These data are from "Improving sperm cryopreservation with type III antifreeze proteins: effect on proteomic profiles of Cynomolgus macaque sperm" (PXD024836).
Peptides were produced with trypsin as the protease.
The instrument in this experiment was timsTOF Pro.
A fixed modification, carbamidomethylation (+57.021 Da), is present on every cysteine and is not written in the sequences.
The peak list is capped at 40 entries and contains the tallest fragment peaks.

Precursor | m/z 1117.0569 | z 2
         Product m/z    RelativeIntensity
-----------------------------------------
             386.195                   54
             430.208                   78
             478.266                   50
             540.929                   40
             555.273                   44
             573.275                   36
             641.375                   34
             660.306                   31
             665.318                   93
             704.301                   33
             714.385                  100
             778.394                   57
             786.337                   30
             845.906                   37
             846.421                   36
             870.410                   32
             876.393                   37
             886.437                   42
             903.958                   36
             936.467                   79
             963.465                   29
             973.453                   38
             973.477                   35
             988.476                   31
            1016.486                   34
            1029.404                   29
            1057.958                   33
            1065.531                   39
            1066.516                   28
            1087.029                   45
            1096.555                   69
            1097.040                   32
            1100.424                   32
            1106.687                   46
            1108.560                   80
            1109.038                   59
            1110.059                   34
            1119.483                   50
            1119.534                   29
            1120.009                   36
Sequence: AVCVLK[+43.0058]GDSPVQGTINFEQK [40%]
Neutral mass: 2232.099 Da
Peaks accounted for:
386.195 → y3-H2O
430.208 → b4
665.318 → y5
714.385 → b6
886.437 → b8
936.467 → y8